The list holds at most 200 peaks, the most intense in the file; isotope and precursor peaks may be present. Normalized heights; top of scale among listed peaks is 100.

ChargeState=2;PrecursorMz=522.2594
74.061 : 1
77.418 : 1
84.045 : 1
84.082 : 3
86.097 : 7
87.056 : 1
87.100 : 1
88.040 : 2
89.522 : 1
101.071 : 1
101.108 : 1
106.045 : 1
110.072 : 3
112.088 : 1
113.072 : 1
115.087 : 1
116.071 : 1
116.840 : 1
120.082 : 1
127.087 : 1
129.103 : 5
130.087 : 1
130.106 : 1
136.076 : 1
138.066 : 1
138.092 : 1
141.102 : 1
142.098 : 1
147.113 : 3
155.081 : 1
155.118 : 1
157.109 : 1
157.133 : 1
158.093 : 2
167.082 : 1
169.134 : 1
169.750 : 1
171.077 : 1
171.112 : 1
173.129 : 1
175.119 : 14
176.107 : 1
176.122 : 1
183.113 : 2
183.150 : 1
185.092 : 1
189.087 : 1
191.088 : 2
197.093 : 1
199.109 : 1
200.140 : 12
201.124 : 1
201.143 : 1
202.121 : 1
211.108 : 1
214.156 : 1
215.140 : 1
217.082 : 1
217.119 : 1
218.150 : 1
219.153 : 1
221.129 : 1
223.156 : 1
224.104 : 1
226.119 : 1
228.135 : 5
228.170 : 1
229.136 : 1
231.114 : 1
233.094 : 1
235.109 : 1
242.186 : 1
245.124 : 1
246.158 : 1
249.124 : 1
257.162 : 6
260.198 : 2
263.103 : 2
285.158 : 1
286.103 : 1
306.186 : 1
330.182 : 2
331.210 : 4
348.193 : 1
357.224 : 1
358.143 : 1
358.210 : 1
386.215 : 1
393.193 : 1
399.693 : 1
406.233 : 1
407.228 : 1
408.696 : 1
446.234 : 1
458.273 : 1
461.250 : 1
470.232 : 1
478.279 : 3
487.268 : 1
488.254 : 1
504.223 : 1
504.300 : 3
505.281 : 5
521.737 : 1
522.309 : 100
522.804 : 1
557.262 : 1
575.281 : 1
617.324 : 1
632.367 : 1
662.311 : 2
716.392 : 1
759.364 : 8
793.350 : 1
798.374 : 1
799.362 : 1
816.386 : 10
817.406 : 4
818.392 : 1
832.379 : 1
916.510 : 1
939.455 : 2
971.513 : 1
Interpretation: NLGPSEDGVR, 0.99
Molecular formula: C42H70N14O17
Share of listed intensity explained: 32%
Cleavages seen: 7 of 9
Organism: Streptomyces rimosus
Measured neutral mass: 1042.504 Da
Residues whose order the peaks leave open: N1-L2, G8-V9
Explained peaks: {"175.119": "y1 +R", "331.210": "y3 +GV", "446.234": "y4 +D", "575.281": "y5 +E", "662.311": "y6 +S", "759.364": "y7 +P", "816.386": "y8 +G", "408.696": "y8++", "228.135": "b2 +NL", "285.158": "b3 +G", "157.109": "y1-H2O", "158.093": "y1-NH3", "798.374": "y8-H2O", "799.362": "y8-NH3", "399.693": "y8-H2O++", "211.108": "b2-NH3", "87.056": "a1", "200.140": "a2", "257.162": "a3", "127.087": "GP-CO internal", "155.081": "GP internal", "167.082": "PS-H2O internal", "171.112": "LG internal", "185.092": "PS internal", "189.087": "SE-CO internal", "217.082": "SE internal", "84.045": "imm(E-H2O)", "86.097": "imm(L/I)", "88.040": "imm(D)", "112.088": "imm(R-NH3)", "87.100": "imm(L/I) iso1", "176.122": "y1 iso1", "201.143": "a2 iso1", "229.136": "b2 iso1"}

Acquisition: Sample source (organism): Streptomyces rimosus subsp. rimosus. Conditions of this sample: material: cells. Digestion was done with trypsin. Analysis was carried out on Q Exactive HF. Processing: isotope clusters collapsed and converted to charge 1; other peaks left as measured.